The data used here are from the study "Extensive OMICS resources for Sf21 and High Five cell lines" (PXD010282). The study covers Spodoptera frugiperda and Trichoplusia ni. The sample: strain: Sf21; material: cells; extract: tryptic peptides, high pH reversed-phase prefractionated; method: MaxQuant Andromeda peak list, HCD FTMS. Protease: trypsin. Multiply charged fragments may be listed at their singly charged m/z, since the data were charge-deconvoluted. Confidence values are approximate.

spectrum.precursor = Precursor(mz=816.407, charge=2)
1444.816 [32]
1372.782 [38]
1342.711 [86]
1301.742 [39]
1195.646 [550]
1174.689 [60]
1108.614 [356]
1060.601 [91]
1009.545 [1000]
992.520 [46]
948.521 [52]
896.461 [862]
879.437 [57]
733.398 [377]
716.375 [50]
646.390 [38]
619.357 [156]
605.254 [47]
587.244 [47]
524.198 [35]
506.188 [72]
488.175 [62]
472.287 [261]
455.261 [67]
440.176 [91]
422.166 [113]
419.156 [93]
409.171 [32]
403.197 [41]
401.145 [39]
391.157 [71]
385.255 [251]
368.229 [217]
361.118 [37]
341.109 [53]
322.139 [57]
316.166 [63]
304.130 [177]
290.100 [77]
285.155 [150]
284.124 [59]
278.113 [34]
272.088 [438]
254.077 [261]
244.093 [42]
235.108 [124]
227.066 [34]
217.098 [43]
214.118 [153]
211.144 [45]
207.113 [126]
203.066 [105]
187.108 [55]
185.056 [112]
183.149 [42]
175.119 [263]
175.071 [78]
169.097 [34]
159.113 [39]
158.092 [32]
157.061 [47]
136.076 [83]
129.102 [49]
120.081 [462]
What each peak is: 120.081: imm. F, 136.076: imm. Y, 158.092: y1-NH3, 159.113: int. SV-CO, 169.097: int. SV-H2O, 175.071: a2, 175.119: y1, 183.149: int. PI-CO, 185.056: b2-H2O, 187.108: int. SV, 203.066: b2, 207.113: int. SF-CO, 211.144: int. PI, 217.098: int. SF-H2O, 235.108: int. SF, 272.088: b3-H2O, 278.113: int. YN, 290.100: b3, 304.130: int. SSF-H2O, 322.139: int. SSF, 368.229: y3-NH3, 385.255: y3, 409.171: int. SSFS, 419.156: b4-H2O, 455.261: y4-NH3, 472.287: y4, 506.188: b5-H2O, 524.198: b5, 605.254: b6-H2O, 619.357: y5, 716.375: y6-NH3, 733.398: y6, 879.437: y7-NH3, 896.461: y7, 992.520: y8-NH3, 1009.545: y8, 1108.614: y9, 1195.646: y10, 1342.711: y11
Possible peptides: {"DSSFSVLYNFSPIR": "99%"}
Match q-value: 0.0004; Precursor neutral mass: 1630.799 Da; Residues the ladder does not order: D1-S2, P12-I13